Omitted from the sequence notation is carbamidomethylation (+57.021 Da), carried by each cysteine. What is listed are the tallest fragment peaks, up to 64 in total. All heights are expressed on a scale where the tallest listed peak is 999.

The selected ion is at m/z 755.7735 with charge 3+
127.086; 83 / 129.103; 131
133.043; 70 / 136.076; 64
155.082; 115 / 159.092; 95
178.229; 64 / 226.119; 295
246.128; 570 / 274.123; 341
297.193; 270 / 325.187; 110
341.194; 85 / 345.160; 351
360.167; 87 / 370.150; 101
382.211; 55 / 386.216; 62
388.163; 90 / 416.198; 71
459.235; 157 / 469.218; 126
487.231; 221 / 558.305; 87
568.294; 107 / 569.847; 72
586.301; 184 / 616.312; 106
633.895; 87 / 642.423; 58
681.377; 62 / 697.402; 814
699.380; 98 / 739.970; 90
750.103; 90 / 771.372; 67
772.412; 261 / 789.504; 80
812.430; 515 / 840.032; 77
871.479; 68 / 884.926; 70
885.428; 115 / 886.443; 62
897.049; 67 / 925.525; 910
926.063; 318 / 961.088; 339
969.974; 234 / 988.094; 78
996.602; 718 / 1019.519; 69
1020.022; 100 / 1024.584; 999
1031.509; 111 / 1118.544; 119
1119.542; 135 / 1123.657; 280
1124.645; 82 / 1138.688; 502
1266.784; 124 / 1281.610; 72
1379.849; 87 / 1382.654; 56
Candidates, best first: {"CLAAGNTVVIKPAQVTPLTALK": "99%"}
PTMs: only the fixed ones
Theoretical neutral mass: 2264.2926 Da
Bonds covered: 11 of 21
Precursor neutral mass: 2264.299 Da
Identified fragments: 642.423 (y6) | 1138.688 (y11) | 569.847 (y11²⁺) | 1266.784 (y12) | 633.895 (y12²⁺) | 739.970 (y14²⁺) | 789.504 (y15²⁺) | 840.032 (y16²⁺) | 897.049 (y17²⁺) | 961.088 (y19²⁺) | 996.602 (y20²⁺) | 274.123 (b2) | 345.160 (b3) | 416.198 (b4) | 886.443 (b9) | 129.103 (y1-H2O) | 988.094 (y20-NH3²⁺) | 133.043 (a1) | 246.128 (a2) | 750.103 (precursor-NH3³⁺) | 297.193 (internal KPA)

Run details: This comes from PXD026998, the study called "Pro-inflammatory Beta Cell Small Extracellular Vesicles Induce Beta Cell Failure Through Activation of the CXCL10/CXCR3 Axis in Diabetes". Material from Mus musculus was analysed. For digestion, trypsin was used. Acquisition details: instrument Orbitrap Fusion Lumos, fragmentation HCD.